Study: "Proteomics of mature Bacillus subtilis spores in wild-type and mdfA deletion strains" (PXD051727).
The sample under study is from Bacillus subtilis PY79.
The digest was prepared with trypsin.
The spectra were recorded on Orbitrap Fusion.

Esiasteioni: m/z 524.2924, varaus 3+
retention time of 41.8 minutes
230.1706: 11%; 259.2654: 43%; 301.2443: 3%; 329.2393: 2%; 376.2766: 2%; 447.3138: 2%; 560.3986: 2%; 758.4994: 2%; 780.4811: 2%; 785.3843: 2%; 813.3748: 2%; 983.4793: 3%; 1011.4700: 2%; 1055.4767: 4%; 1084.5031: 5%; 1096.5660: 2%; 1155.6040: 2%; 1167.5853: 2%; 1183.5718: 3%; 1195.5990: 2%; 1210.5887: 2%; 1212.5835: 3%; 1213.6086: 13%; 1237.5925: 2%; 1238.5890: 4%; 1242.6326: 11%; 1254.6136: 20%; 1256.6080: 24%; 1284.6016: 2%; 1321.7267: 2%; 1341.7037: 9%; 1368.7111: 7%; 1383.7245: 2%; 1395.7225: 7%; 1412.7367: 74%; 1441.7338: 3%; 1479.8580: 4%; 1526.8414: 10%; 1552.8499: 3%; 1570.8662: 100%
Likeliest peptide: [+229.1629]-DNGTRTDIAK[+229.1629] with a sodium ion in place of a proton (+21.982 Da) (unlocalised)
How sure: 25%
Peak labels:
230.1706: 11% = intact tag; 259.2654: 43% = ?; 301.2443: 3% = ?; 329.2393: 2% = ?; 376.2766: 2% = y1; 447.3138: 2% = y2; 560.3986: 2% = y3; 758.4994: 2% = ?; 780.4811: 2% = ?; 785.3843: 2% = ?; 813.3748: 2% = ?; 983.4793: 3% = a7; 1011.4700: 2% = b7; 1055.4767: 4% = ?; 1084.5031: 5% = ?; 1096.5660: 2% = ?; 1155.6040: 2% = ?; 1167.5853: 2% = ?; 1183.5718: 3% = ?; 1195.5990: 2% = b9; 1210.5887: 2% = ?; 1212.5835: 3% = ?; 1213.6086: 13% = ?; 1237.5925: 2% = ?; 1238.5890: 4% = ?; 1242.6326: 11% = ?; 1254.6136: 20% = ?; 1256.6080: 24% = ?; 1284.6016: 2% = ?; 1321.7267: 2% = ?; 1341.7037: 9% = ?; 1368.7111: 7% = ?; 1383.7245: 2% = ?; 1395.7225: 7% = ?; 1412.7367: 74% = ?; 1441.7338: 3% = ?; 1479.8580: 4% = ?; 1526.8414: 10% = ?; 1552.8499: 3% = ?; 1570.8662: 100% = precursor